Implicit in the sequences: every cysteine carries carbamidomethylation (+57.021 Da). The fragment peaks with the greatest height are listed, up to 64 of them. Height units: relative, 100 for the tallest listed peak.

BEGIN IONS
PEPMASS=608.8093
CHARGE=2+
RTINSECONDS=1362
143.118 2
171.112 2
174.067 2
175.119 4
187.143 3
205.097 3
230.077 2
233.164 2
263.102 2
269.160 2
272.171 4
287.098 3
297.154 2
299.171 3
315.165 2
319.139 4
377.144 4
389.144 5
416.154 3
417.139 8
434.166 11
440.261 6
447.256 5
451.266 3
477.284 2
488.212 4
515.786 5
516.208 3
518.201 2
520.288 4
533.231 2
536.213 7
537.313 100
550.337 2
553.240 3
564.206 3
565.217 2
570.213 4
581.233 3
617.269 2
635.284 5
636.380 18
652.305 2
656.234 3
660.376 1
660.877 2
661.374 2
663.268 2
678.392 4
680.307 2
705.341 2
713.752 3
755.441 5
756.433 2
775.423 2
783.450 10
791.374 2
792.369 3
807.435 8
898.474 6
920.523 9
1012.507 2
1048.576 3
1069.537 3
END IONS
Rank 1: FGNDFVPPAPR
Assignment confidence: near certain
Formula: C57H81N15O15
Calculated monoisotopic mass: 1215.6037 Da
Precursor error: +0.3 ppm
Share of listed intensity explained: 64%
Bond coverage: 9 of 10
Source protein: Reticulon-4 (RTN4, Q9NQC3)
Location: 81-91
Observed mass: 1215.604 Da
Fragment annotation: 175.119 -> y1+; 272.171 -> y2+; 440.261 -> y4+; 537.313 -> y5+; 269.160 -> y5++; 636.380 -> y6+; 783.450 -> y7+; 898.474 -> y8+; 1069.537 -> y10+; 205.097 -> b2+; 319.139 -> b3+; 434.166 -> b4+; 581.233 -> b5+; 680.307 -> b6+; 520.288 -> y5-NH3+; 416.154 -> b4-H2O+; 417.139 -> b4-NH3+; 564.206 -> b5-NH3+; 663.268 -> b6-NH3+; 553.240 -> a5+; 652.305 -> a6+; 230.077 -> int ND; 263.102 -> int DF; 287.098 -> int GND; 377.144 -> int NDF

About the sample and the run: The material is from Homo sapiens. Sample conditions: run type: fraction series; strain: Jurkat; material: cell lysate; extract: ubiquitinated peptides (COFRADIC enrichment); method: Q Exactive. The spectra were recorded with HCD fragmentation.